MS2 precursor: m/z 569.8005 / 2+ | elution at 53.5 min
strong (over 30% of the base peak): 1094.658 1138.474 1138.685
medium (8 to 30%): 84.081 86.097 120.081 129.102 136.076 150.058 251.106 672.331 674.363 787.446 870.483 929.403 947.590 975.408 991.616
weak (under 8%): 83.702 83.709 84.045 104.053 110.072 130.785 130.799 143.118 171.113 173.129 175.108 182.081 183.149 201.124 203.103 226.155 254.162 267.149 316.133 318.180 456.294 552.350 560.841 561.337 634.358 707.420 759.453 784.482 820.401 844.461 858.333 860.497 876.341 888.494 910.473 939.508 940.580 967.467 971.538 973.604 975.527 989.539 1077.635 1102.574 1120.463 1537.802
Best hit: YPSRAVITTM
Estimated probability: 99%
Bonds covered: 5 of 9; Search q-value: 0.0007; Observed mass: 1137.586 Da
Explained peaks:
86.097: immonium L/I
104.053: immonium M
136.076: immonium Y
150.058: y1+
251.106: y2+
674.363: b6+
759.453: a7+
787.446: b7+
860.497: a8+
870.483: b8-H2O+
888.494: b8+
971.538: b9-H2O+
975.527: y9+
989.539: b9+

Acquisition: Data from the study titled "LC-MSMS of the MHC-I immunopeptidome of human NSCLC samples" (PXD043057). Organism(s): Homo sapiens. Recorded for this sample: material: lung tumor tissue; clinical group: non-small cell lung carcinoma; extract: MHC class I immunoprecipitation (W6/32), eluted peptides. The workflow contained no protease digestion step. The mass spectrometer used for acquisition was orbitrap.